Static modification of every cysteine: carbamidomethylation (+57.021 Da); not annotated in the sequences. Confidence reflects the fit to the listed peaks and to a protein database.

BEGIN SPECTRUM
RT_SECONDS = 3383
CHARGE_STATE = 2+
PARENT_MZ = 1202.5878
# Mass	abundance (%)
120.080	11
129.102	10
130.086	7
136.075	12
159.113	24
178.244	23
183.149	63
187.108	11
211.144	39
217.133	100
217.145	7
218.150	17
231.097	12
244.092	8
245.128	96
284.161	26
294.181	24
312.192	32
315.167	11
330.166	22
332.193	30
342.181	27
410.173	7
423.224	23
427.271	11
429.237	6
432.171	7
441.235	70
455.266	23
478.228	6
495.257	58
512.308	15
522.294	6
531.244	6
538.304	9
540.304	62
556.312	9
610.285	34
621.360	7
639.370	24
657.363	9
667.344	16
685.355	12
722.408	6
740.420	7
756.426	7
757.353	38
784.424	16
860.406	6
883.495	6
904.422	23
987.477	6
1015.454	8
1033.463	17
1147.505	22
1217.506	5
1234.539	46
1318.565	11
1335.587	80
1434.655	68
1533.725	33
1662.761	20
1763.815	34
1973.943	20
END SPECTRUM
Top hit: SVPFPITEVVTSNEFFDYNAK [confident, 99%]
Theoretical neutral mass: 2403.1634 Da | Mass error: -1.0 ppm | Share of listed intensity explained: 88% | Backbone bonds with an ion: 17 of 20 | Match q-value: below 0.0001 | Protein: D-alanine--D-alanine ligase (ddl, A0A2M8TVZ4) | Observed mass: 2403.161 Da | Residues the ladder does not order: S1-V2, P5-I6, A20-K21
Assigned peaks: internal PF-CO (217.13); internal PF (245.13); y11 (1335.59); internal PITE (441.24); y12 (1434.66); internal PI-CO (183.15); internal PITEV (540.30); y4 (495.26); y10 (1234.54); internal PI (211.14); y6 (757.35); y5 (610.29); y15 (1763.82); y13 (1533.73); internal PIT (312.19); y3 (332.19); internal PFP (342.18); b3 (284.16); a2 (159.11); internal PITEVV (639.37); internal PIT-H2O (294.18); internal PFPI (455.27); y7 (904.42); internal TEV (330.17); y9 (1147.51); y14 (1662.76); y17 (1973.94); y2 (218.15); y8 (1033.46); internal PFPITE (685.36); internal TE (231.10); imm. Y (136.08); b2 (187.11); imm. F (120.08); y11-NH3 (1318.57); y3-NH3 (315.17); y1-H2O (129.10); internal PFPIT (556.31); internal NE (244.09); y8-H2O (1015.45); internal FFD (410.17); y1-NH3 (130.09); internal TSNE (432.17); internal TEVV (429.24); y4-NH3 (478.23); y17 2+ (987.48); y10-NH3 (1217.51)

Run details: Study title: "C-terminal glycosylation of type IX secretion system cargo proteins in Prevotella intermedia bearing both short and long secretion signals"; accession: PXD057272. The sample is from Prevotella intermedia ATCC 25611 = DSM 20706. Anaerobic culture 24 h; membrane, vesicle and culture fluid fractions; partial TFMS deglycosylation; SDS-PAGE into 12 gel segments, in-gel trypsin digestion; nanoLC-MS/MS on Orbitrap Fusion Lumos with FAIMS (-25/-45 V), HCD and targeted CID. The sample: strain: ATCC 25611; medium: brain-heart infusion and tryptic soy broth with hemin, vitamin K and cysteine; time: 24 h growth. Enzyme: trypsin. Mass spectrometer used: Orbitrap Fusion Lumos.